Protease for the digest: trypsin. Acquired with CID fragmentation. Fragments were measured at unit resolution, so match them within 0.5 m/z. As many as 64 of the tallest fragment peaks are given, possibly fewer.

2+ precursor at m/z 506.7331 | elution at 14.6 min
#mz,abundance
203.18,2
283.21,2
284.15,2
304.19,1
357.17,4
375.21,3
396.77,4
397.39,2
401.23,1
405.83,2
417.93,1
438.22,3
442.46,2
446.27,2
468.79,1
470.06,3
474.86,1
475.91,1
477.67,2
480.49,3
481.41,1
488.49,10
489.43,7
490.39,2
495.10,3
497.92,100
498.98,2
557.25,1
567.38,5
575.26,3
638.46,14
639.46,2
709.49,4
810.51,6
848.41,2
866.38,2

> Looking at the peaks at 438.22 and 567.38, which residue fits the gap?
The step is 129.16; glutamate (E) has residue mass 129.04 and matches it.

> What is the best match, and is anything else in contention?
SDTAAEYQK [0.99]

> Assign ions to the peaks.
203.18: b2 | 357.17: b4-H2O | 375.21: b4 | 396.77: y7-H2O++ | 405.83: y7++ | 438.22: y3 | 446.27: b5 | 497.92: p-H2O++ | 567.38: y4 | 575.26: b6 | 638.46: y5 | 639.46: y5 isotope | 709.49: y6 | 810.51: y7 | 866.38: b8